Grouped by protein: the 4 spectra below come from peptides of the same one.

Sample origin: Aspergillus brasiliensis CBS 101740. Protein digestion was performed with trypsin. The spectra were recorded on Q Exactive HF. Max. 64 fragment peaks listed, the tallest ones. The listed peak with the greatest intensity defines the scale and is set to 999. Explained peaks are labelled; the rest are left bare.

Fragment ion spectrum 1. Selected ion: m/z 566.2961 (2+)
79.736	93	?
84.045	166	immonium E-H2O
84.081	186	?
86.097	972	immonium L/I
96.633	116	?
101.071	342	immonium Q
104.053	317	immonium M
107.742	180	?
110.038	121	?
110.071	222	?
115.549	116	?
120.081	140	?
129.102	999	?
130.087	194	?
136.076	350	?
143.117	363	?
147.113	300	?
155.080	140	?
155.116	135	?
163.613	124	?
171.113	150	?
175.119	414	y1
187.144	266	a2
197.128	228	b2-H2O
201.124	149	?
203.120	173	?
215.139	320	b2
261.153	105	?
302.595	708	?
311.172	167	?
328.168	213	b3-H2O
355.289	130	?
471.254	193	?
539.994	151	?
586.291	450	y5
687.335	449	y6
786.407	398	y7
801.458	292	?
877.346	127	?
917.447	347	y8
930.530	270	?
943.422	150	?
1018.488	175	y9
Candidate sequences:
- ITMVTPQGER - very high, 99%

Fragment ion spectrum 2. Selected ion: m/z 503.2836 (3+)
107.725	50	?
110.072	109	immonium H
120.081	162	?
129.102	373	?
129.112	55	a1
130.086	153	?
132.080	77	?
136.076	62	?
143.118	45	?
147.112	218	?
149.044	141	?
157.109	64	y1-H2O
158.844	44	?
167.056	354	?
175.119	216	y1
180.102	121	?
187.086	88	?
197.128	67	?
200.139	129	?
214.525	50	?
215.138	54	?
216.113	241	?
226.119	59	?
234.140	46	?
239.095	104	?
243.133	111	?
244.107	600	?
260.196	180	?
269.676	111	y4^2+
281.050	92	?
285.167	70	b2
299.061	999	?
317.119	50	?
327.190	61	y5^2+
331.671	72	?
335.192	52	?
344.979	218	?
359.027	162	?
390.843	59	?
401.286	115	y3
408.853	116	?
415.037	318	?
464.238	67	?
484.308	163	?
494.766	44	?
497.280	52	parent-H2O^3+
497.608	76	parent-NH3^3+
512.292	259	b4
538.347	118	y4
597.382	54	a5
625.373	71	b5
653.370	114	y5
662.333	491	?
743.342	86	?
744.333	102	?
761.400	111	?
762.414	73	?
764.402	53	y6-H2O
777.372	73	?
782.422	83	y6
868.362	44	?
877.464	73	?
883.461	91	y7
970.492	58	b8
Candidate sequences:
- RQLNLTEDHLLR - very high, 99%
Likely interfering peptide: GWVPTESTK, charge 2, m/z 502.76; its peaks: 147.11 = y1, 244.11 = b2, 335.19 = y3, 464.24 = y4, 662.33 = y6, 761.40 = y7

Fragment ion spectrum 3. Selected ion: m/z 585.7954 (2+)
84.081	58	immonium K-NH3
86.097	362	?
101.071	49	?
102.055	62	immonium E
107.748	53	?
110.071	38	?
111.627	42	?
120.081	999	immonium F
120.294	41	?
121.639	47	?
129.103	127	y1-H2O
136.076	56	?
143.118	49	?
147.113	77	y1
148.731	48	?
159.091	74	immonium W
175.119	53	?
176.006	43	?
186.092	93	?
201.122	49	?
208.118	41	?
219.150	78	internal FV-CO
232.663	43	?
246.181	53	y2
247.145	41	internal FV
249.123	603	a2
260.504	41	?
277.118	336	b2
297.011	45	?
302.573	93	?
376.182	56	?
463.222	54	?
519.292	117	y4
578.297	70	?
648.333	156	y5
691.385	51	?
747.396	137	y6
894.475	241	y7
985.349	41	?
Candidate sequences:
- FEFVESWVK - very high, 99%

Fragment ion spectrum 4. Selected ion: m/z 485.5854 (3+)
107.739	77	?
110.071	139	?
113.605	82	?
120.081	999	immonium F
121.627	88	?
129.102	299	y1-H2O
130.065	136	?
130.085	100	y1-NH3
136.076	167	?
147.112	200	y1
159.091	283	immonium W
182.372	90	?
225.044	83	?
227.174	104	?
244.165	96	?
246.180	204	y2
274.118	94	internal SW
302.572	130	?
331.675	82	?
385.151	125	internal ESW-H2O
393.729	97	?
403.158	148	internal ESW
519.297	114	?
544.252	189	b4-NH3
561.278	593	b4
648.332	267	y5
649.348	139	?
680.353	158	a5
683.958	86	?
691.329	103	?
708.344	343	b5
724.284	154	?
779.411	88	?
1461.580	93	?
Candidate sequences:
- QRFEFVESWVK - very high, 99%

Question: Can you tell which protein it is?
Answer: 1,4-alpha-glucan-branching enzyme (ASPBRDRAFT_165825, A0A1L9UZT2).

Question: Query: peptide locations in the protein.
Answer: QRFEFVESWVK (36-46), FEFVESWVK (38-46), ITMVTPQGER (132-141), RQLNLTEDHLLR (556-567).

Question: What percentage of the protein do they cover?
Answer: Coverage by residue: 33 of 692 (5%).